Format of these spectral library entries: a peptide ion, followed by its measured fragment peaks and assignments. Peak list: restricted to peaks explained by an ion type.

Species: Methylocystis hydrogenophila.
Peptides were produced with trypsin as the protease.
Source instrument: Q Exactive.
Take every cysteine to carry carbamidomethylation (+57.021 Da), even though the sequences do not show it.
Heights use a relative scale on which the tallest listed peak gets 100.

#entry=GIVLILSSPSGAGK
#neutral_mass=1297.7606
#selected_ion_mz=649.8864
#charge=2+
| m/z | RA | assignment |
| ---: | ---: | ---: |
| 129.066 | 7.9 | internal GA |
| 129.102 | 25.2 | y1-H2O |
| 130.087 | 8.1 | y1-NH3 |
| 143.118 | 30.5 | a2 |
| 147.113 | 11.2 | y1 |
| 171.113 | 33.2 | b2 |
| 173.129 | 8.0 | internal LS-CO |
| 185.164 | 16.7 | internal IV-CO |
| 199.180 | 22.1 | internal LI-CO |
| 201.123 | 10.9 | internal LS |
| 204.134 | 19.3 | y2 |
| 213.160 | 14.8 | internal IV |
| 227.176 | 15.4 | internal LI |
| 270.181 | 100.0 | b3 |
| 272.125 | 11.0 | internal SSP |
| 326.244 | 8.6 | internal IVL |
| 332.195 | 9.0 | y4 |
| 355.270 | 12.9 | a4 |
| 383.266 | 59.3 | b4 |
| 468.352 | 11.4 | a5 |
| 496.350 | 20.3 | b5 |
| 516.279 | 42.6 | y6 |
| 603.310 | 36.2 | y7 |
| 690.341 | 69.2 | y8 |
| 803.426 | 95.1 | y9 |
| 916.508 | 44.4 | y10 |
| 1029.593 | 18.9 | y11 |
Est. probability: 0.99

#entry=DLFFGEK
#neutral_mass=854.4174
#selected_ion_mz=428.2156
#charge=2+
| m/z | RA | assignment |
| ---: | ---: | ---: |
| 84.082 | 2.8 | imm. K-NH3 |
| 86.097 | 34.0 | imm. L/I |
| 88.040 | 3.4 | a1 |
| 120.081 | 24.2 | imm. F |
| 129.102 | 6.5 | y1-H2O |
| 130.086 | 3.2 | y1-NH3 |
| 147.113 | 9.7 | y1 |
| 187.071 | 1.6 | internal GE |
| 201.123 | 100.0 | a2 |
| 205.097 | 1.8 | internal FG |
| 229.118 | 17.3 | b2 |
| 258.145 | 2.4 | y2-H2O |
| 267.150 | 6.0 | internal FF-CO |
| 276.156 | 3.3 | y2 |
| 295.144 | 5.2 | internal FF |
| 315.166 | 1.2 | y3-H2O |
| 333.177 | 19.7 | y3 |
| 334.139 | 1.6 | internal FGE |
| 352.166 | 3.9 | internal FFG |
| 376.187 | 1.2 | b3 |
| 480.245 | 22.0 | y4 |
| 627.315 | 38.1 | y5 |
Est. probability: 0.99

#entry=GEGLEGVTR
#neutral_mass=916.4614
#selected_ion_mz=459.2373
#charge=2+
| m/z | RA | assignment |
| ---: | ---: | ---: |
| 72.082 | 36.2 | imm. V |
| 74.061 | 9.1 | imm. T |
| 84.045 | 19.8 | imm. E-H2O |
| 86.097 | 89.4 | imm. L/I |
| 102.055 | 24.3 | imm. E |
| 143.118 | 31.5 | internal GL-CO |
| 159.076 | 63.4 | a2 |
| 171.113 | 18.9 | internal GL |
| 173.128 | 11.1 | internal VT-CO |
| 175.119 | 28.6 | y1 |
| 187.071 | 52.4 | b2 |
| 201.123 | 10.4 | internal VT |
| 244.093 | 48.1 | b3 |
| 259.140 | 7.2 | y2-NH3 |
| 276.166 | 15.0 | y2 |
| 300.156 | 5.8 | internal EGL |
| 329.182 | 19.3 | y6-NH3^2 |
| 375.234 | 5.5 | y3 |
| 432.257 | 65.9 | y4 |
| 450.233 | 20.6 | precursor-H2O^2 |
| 543.293 | 9.9 | y5-H2O |
| 561.300 | 100.0 | y5 |
| 731.404 | 80.6 | y7 |
Est. probability: 0.99

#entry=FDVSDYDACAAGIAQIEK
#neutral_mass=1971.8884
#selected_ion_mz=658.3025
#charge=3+
| m/z | RA | assignment |
| ---: | ---: | ---: |
| 136.076 | 17.9 | imm. Y |
| 143.118 | 11.0 | internal GI-CO |
| 147.113 | 10.4 | y1 |
| 171.113 | 8.1 | internal GI |
| 200.103 | 14.9 | internal AQ |
| 204.081 | 6.8 | internal AC-CO |
| 232.075 | 9.0 | internal AC |
| 235.107 | 13.5 | a2 |
| 242.150 | 10.5 | internal QI |
| 258.145 | 7.6 | y2-H2O |
| 263.103 | 31.2 | b2 |
| 276.155 | 12.0 | y2 |
| 279.097 | 10.8 | internal DY |
| 313.188 | 12.1 | internal IAQ |
| 362.171 | 8.8 | b3 |
| 370.208 | 7.7 | internal GIAQ |
| 389.240 | 20.4 | y3 |
| 481.157 | 8.3 | internal SDYD |
| 500.276 | 9.2 | y4-NH3 |
| 517.298 | 14.3 | y4 |
| 564.229 | 14.3 | b5 |
| 588.335 | 60.7 | y5 |
| 701.420 | 17.3 | y6 |
| 727.292 | 10.1 | b6 |
| 758.440 | 100.0 | y7 |
| 829.478 | 64.4 | y8 |
| 842.320 | 30.3 | b7 |
| 900.514 | 36.3 | y9 |
| 913.357 | 12.0 | b8 |
| 1060.547 | 11.5 | y10 |
Est. probability: 0.99

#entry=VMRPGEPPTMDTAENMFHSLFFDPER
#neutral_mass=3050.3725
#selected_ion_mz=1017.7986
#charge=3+
| m/z | RA | assignment |
| ---: | ---: | ---: |
| 262.140 | 3.8 | b5-H2O^2 |
| 384.189 | 3.9 | y3-NH3 |
| 387.217 | 10.6 | b3 |
| 401.214 | 100.0 | y3 |
| 516.243 | 5.3 | y4 |
| 574.280 | 11.7 | y9^2 |
| 647.809 | 4.5 | y10^2 |
| 656.804 | 4.0 | b12^2 |
| 663.311 | 6.8 | y5 |
| 670.332 | 27.3 | b6 |
| 692.310 | 7.1 | b13^2 |
| 756.842 | 5.2 | b14^2 |
| 770.353 | 5.8 | y12^2 |
| 810.380 | 14.2 | y6 |
| 813.861 | 7.8 | b15^2 |
| 879.383 | 8.6 | b16^2 |
| 920.912 | 4.8 | y15^2 |
| 923.463 | 13.1 | y7 |
| 952.919 | 3.7 | b17^2 |
| 965.485 | 3.5 | b9 |
| 1010.494 | 33.7 | y8 |
| 1011.786 | 6.8 | precursor-H2O^3 |
| 1012.130 | 17.6 | precursor-NH3^3 |
| 1021.452 | 14.5 | b18^2 |
| 1056.467 | 6.5 | b19-NH3^2 |
| 1064.969 | 9.6 | b19^2 |
| 1112.505 | 5.1 | b20-H2O^2 |
| 1121.507 | 5.8 | b20^2 |
| 1147.551 | 24.2 | y9 |
| 1191.539 | 8.5 | y20^2 |
| 1195.047 | 6.1 | b21^2 |
| 1211.555 | 10.5 | b11 |
| 1268.575 | 4.1 | b22^2 |
| 1294.626 | 15.1 | y10 |
| 1317.591 | 6.9 | b23-NH3^2 |
| 1326.096 | 34.8 | b23^2 |
| 1383.630 | 4.7 | b13 |
| 1425.655 | 5.6 | y11 |
| 1512.690 | 11.7 | b14 |
| 1539.706 | 4.5 | y12 |
| 1626.724 | 3.8 | b15 |
| 1668.757 | 4.1 | y13 |
| 1757.778 | 6.4 | b16 |
| 1904.850 | 12.4 | b17 |
Est. probability: 0.99